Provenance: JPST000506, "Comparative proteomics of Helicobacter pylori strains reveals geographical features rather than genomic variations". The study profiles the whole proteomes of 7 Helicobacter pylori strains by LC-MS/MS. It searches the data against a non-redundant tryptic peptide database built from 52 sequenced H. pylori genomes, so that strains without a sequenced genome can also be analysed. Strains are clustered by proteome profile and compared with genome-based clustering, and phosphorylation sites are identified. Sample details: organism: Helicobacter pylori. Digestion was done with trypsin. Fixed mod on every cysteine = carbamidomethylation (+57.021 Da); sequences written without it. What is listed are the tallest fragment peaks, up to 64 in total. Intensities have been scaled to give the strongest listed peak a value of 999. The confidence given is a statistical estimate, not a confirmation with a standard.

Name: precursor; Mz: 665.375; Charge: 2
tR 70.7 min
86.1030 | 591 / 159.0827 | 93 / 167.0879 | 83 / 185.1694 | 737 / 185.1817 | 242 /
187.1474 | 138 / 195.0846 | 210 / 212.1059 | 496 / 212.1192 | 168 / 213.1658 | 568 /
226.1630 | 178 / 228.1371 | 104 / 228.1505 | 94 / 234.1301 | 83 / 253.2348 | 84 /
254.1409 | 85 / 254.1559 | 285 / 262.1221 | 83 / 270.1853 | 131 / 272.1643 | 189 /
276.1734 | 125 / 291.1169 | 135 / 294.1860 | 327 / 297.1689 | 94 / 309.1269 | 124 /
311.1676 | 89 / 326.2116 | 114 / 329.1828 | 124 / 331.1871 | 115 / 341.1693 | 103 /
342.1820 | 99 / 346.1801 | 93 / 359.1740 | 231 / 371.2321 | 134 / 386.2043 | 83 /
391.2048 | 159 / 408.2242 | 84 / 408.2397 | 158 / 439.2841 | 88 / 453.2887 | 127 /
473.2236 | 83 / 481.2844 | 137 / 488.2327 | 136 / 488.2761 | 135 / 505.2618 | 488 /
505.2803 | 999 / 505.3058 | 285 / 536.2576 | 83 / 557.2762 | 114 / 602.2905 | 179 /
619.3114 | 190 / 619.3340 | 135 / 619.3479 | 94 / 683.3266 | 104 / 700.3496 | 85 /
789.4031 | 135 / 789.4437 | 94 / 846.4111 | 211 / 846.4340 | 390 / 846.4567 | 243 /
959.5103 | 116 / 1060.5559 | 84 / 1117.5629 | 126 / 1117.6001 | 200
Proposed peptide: VLGTLGGINPNFK
Probability: 99%
Chemical formula: C61H100N16O17
Calculated monoisotopic mass: 1328.7452 Da
Source protein: Cysteine--tRNA ligase (cysS, P41259)
Organism: Helicobacter pylori
Residues the ladder does not order: V1-L2, G7-I8, F12-K13
Peak labels: 294.1860 y2 +FK | 408.2242 y3 +N | 505.2803 y4 +P | 619.3114 y5 +N | 789.4437 y7 +GI | 846.4567 y8 +G | 959.5103 y9 +L | 1060.5559 y10 +T | 1117.6001 y11 +G | 213.1658 b2 +VL | 270.1853 b3 +G | 371.2321 b4 +T | 276.1734 y2-18 | 391.2048 y3-17 | 488.2327 y4-17 | 602.2905 y5-17 | 185.1694 a2 | 228.1371 int(LGG) | 254.1559 int(LGT-18) | 272.1643 int(LGT) | 329.1828 int(GTLG) | 342.1820 int(GGIN) | 359.1740 int(PNF) | 473.2236 int(NPNF)